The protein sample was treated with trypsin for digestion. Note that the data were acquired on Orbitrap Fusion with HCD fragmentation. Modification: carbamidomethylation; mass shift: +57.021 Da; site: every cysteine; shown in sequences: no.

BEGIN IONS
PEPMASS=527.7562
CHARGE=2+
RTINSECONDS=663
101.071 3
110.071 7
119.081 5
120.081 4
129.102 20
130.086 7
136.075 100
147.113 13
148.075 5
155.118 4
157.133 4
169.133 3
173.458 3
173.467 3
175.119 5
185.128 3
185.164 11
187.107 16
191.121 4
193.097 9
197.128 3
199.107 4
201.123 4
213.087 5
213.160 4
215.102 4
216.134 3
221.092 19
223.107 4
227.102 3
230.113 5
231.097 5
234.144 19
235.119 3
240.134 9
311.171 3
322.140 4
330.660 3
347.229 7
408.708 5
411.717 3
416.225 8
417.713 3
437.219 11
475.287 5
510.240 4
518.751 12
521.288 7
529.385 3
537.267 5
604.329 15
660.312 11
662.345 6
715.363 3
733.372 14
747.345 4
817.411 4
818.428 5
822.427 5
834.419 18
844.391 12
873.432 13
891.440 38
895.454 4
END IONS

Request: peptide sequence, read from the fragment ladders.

Converting the precursor at m/z 527.7562 (2+) to neutral mass gives 1053.498 Da.

Start at 19.018 (water plus a proton) and follow the y series from the C-terminus:
y1 147.113: +128.095 = K
y2 234.144: +87.031 = S
y3 347.229: +113.085 = L/I
y4 475.287: +128.058 = Q
y5 604.329: +129.042 = E
y6 733.372: +129.043 = E
y7 834.419: +101.047 = T
y8 891.440: +57.021 = G
Taking the last y ion from MH+ leaves 163.07 = Y

With a proton (1.007) as the starting point, the b ladder from the N-terminus reads:
b2 221.092: +220.085 = a mass that would fit G + Y
b3 322.140: +101.048 = T

Match: YGTEEQISK, calculated mass 1053.498 Da. The steps do not tell L from I, so the letters chosen there are not shown by the ladders.

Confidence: 99%
Fragment matches:
136.075,immonium Y
891.440,y8
129.102,y1-H2O
221.092,b2
234.144,y2
834.419,y7
604.329,y5
733.372,y6
147.113,y1
873.432,y8-H2O
518.751,prec-H2O++
437.219,y8-H2O++
193.097,a2
347.229,y3
130.086,y1-NH3
408.708,y7-H2O++
475.287,y4
213.087,int(TE-H2O)
231.097,int(TE)
201.123,int(IS)
322.140,b3
216.134,y2-H2O
417.713,y7++
715.363,y6-H2O
101.071,immonium Q